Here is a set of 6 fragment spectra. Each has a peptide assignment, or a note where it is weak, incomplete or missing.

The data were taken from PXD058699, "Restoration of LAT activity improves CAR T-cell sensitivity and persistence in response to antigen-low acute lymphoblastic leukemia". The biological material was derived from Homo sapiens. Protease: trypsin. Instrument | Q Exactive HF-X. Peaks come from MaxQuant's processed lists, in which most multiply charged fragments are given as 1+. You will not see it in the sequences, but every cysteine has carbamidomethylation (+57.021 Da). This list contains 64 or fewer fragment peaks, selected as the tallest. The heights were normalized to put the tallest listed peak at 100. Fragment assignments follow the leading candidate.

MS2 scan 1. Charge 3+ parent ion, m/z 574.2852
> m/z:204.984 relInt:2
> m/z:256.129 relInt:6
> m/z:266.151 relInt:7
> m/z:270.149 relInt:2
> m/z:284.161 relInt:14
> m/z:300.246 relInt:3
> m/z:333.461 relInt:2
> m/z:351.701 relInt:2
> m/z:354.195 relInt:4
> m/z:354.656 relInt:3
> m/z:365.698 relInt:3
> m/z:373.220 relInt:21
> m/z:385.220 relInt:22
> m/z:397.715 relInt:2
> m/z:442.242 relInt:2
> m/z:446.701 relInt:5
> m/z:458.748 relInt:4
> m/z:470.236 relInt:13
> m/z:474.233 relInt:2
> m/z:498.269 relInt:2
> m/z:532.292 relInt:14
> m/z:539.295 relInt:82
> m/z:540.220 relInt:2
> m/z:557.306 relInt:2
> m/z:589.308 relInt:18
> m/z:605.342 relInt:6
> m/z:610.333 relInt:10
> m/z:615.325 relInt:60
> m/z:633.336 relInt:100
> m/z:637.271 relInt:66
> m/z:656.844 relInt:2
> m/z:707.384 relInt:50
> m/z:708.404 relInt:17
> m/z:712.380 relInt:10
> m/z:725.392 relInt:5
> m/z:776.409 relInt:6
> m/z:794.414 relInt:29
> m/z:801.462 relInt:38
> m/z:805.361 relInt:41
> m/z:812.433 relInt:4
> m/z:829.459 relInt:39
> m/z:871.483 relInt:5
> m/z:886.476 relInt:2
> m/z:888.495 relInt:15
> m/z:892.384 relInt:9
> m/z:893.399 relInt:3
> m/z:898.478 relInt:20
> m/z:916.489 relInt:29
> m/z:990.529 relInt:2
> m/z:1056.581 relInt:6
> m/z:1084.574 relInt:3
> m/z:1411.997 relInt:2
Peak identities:
int(SPA)	256.129
int(PAP)	266.151
y5-H3PO4 2+	270.149
int(PVS)	284.161
y7-H3PO4 2+	354.195
y6 2+	354.656
b6 2+	365.698
y3	373.220
b3	385.220
y8-H3PO4 2+	397.715
y4-H3PO4	442.242
y8 2+	446.701
b8 2+	458.748
b9-H2O 2+	498.269
b4	532.292
y5-H3PO4	539.295
y4	540.220
a5	605.342
y6-H3PO4	610.333
b5-H2O	615.325
b5	633.336
y5	637.271
y7-H3PO4	707.384
b6-H2O	712.380
y8-H3PO4	794.414
a7	801.462
y7	805.361
b7-NH3	812.433
b7	829.459
a8	888.495
b8-H2O	898.478
b8	916.489
y10-H3PO4	990.529
a10	1056.581
b10	1084.574
Proposed sequence: RIDFTPVSPAPS(+79.97)PTR (0.98)
Matched intensity: 89% | Backbone bonds with an ion: 10 of 14

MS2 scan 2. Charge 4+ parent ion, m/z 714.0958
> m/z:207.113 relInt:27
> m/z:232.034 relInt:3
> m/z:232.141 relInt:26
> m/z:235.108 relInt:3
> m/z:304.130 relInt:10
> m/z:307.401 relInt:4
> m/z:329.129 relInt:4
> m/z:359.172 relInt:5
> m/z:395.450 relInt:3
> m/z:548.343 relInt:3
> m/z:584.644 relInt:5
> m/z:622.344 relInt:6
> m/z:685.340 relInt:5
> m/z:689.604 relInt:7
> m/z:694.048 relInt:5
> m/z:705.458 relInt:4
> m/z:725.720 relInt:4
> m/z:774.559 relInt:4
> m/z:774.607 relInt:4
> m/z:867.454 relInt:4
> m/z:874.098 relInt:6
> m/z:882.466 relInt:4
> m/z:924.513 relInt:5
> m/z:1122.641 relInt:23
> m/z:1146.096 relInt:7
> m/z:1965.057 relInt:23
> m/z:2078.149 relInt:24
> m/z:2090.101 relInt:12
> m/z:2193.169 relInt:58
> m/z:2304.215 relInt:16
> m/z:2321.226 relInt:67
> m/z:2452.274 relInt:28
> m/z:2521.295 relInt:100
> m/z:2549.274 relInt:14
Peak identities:
a2	207.113
y2	232.141
b2	235.108
b3-H3PO4	304.130
parent-H3PO4 4+	689.604
y15-NH3 2+	867.454
y10	1122.641
y17	1965.057
y18	2078.149
y19	2193.169
y20-NH3	2304.215
y20	2321.226
y21	2452.274
y22-H3PO4	2521.295
Proposed sequence: SFS(+79.97)MQDLTLIRDEDALPLQRPDGR (0.70) or SFSMQDLT(+79.97)LIRDEDALPLQRPDGR (0.10) or S(+79.97)FSMQDLTLIRDEDALPLQRPDGR (0.05)
The site of the modification is ambiguous.

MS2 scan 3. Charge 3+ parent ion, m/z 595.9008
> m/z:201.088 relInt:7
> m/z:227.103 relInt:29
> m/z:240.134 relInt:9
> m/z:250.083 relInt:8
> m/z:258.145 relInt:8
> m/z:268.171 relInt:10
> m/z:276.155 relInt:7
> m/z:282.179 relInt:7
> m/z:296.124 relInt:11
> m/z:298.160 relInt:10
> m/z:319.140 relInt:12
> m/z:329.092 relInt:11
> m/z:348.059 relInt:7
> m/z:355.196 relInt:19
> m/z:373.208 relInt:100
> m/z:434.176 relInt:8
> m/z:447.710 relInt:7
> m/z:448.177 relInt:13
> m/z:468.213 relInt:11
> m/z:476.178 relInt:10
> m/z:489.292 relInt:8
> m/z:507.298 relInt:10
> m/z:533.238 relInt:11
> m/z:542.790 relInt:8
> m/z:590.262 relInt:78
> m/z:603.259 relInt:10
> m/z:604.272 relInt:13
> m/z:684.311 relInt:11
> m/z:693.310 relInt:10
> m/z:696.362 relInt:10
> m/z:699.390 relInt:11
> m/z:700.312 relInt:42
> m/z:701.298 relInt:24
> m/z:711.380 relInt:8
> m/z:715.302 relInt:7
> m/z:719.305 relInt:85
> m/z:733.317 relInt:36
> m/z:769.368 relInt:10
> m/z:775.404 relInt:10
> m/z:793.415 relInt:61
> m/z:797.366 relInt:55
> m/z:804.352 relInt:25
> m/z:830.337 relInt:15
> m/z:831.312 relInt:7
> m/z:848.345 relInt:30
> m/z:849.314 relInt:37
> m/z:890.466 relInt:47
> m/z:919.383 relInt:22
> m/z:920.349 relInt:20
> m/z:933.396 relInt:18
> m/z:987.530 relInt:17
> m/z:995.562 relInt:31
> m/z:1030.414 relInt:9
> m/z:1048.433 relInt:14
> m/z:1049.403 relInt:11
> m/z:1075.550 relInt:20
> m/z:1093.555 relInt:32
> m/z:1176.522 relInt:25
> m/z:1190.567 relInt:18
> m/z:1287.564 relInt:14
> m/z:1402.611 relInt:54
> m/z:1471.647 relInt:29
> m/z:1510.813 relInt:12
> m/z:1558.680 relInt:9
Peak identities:
int(EA)	201.088
int(PE)	227.103
y2-H2O	258.145
y2	276.155
y3-H2O	355.196
y3	373.208
y12 3+	468.213
y4	533.238
y5	590.262
y6-H2O	701.298
y6	719.305
y7-H2O	830.337
y7-NH3	831.312
y7	848.345
y8	919.383
b8-H2O	920.349
y9-H2O	1030.414
y9	1048.433
y10	1176.522
y11-H2O	1287.564
y12	1402.611
y13-H3PO4	1471.647
y14-H3PO4	1558.680
Proposed sequence: ESS(+79.97)PEKEAEEGCPEK (0.80) or ES(+79.97)SPEKEAEEGCPEK (0.20)
The site of the modification is ambiguous.

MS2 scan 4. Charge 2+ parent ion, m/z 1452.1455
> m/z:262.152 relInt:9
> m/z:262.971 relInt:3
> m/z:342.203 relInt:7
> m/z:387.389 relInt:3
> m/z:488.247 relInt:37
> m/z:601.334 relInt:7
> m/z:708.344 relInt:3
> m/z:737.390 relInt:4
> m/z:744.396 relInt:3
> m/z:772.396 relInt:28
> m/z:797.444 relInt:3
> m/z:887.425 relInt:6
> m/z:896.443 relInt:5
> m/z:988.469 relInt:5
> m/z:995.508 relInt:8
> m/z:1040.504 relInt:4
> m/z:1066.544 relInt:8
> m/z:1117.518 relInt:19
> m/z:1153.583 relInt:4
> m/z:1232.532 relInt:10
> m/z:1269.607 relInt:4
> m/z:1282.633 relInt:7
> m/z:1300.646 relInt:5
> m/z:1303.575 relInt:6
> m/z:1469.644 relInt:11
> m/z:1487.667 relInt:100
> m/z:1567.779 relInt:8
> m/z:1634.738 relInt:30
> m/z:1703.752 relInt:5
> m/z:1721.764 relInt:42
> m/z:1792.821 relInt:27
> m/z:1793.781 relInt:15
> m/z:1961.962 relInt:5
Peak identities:
y2	262.152
b3	342.203
y4	488.247
y5	601.334
y7	772.396
y8	887.425
y9	988.469
y10	1117.518
y11	1232.532
y12	1303.575
y14-H2O	1469.644
y14	1487.667
y15	1634.738
y16-H2O	1703.752
y16	1721.764
y17	1792.821
Proposed sequence: LLDLS(+79.97)DSTSVASFPSADETDGNLPESR (0.35) or LLDLSDS(+79.97)TSVASFPSADETDGNLPESR (0.30) or LLDLSDSTS(+79.97)VASFPSADETDGNLPESR (0.20) or LLDLSDST(+79.97)SVASFPSADETDGNLPESR (0.15)
The site of the modification is ambiguous.

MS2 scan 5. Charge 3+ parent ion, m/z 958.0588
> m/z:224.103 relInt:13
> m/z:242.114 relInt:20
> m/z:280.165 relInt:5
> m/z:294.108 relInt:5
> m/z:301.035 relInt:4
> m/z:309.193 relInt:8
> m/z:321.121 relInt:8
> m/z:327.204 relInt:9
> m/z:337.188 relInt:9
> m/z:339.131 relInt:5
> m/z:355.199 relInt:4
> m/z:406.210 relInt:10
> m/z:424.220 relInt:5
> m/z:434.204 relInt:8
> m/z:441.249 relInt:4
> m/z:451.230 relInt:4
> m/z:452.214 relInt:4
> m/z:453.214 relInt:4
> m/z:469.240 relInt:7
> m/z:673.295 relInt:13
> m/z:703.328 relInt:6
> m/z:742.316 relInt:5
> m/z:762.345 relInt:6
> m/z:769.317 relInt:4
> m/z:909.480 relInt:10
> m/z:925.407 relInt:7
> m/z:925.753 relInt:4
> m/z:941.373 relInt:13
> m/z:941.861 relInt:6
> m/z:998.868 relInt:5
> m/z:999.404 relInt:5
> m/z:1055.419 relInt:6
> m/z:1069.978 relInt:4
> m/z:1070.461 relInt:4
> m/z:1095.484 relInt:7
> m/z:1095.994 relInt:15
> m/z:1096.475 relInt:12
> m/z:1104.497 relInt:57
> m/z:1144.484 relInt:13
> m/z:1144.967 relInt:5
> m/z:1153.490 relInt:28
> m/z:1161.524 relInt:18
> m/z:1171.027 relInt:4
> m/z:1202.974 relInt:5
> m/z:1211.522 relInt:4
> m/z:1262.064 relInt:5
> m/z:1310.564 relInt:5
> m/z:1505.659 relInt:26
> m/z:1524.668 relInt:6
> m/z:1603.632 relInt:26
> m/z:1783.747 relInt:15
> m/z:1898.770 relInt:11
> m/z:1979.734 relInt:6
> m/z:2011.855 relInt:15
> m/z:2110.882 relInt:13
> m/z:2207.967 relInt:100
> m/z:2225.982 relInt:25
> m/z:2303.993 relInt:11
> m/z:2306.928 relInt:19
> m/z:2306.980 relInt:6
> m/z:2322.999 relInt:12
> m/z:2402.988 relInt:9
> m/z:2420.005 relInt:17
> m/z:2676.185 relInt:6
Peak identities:
b3-H2O	224.103
b3	242.114
a4	327.204
b4-H2O	337.188
b4	355.199
a5	441.249
b5-H2O	451.230
b5-NH3	452.214
y3	453.214
b5	469.240
y5	673.295
y6-H3PO4	742.316
y13-H3PO4 2+	762.345
parent-H3PO4 3+	925.407
y15-H3PO4 2+	941.373
y16-H3PO4 2+	998.868
y8-H3PO4	999.404
y17-H3PO4 2+	1055.419
y19-H3PO4 2+	1153.490
y22-H3PO4 2+	1310.564
y13-H2O	1603.632
y15	1979.734
b21	2420.005
Proposed sequence: GPSLNPVLDY(+79.97)DHGSRSQES(+79.97)GYYDR (0.55) or GPSLNPVLDYDHGSRS(+79.97)QES(+79.97)GYYDR (0.20) or GPSLNPVLDYDHGS(+79.97)RSQES(+79.97)GYYDR (0.15)
The site of the modification is ambiguous.

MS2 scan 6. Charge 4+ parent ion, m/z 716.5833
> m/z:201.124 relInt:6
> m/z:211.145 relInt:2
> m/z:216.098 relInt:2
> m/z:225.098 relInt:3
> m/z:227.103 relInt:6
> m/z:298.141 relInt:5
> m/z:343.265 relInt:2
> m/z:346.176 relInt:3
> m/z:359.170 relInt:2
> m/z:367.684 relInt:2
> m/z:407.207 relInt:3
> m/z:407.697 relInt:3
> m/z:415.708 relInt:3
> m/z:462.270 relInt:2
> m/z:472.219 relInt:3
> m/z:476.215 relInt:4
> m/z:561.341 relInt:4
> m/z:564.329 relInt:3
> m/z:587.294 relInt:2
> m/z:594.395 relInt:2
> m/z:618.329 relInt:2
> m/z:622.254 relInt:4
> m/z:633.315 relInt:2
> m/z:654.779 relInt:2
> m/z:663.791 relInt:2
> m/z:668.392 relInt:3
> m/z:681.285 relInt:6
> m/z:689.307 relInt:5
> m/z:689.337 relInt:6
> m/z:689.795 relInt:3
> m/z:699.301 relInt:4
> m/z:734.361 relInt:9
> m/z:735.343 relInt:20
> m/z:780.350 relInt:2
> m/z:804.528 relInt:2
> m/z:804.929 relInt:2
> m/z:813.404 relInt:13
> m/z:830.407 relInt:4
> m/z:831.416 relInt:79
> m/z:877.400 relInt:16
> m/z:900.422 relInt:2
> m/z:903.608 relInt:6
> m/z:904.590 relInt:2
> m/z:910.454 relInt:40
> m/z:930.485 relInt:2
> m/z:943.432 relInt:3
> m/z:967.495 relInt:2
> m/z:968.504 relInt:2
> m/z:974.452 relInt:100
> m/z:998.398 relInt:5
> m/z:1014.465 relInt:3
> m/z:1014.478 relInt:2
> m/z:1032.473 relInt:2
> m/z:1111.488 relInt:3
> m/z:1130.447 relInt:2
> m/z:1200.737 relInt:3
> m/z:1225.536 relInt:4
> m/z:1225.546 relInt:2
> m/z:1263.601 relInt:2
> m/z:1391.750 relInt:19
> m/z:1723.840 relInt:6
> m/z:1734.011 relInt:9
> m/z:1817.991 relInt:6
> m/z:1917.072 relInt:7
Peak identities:
b2	201.124
b3-H2O	346.176
y5	633.315
b12 2+	681.285
y6	780.350
y7-CH4SO	813.404
y7	877.400
y8-CH4SO	910.454
y8	974.452
y18-H2O 2+	1032.473
b12-H3PO4	1263.601
Proposed sequence: LSYPPHSVS(+79.97)PTDINTSLPPM(+15.99)SSFHR (0.65) or LSYPPHS(+79.97)VSPTDINTSLPPM(+15.99)SSFHR (0.10) or LSYPPHSVSPTDINTS(+79.97)LPPM(+15.99)SSFHR (0.05)
The site of the modification is ambiguous.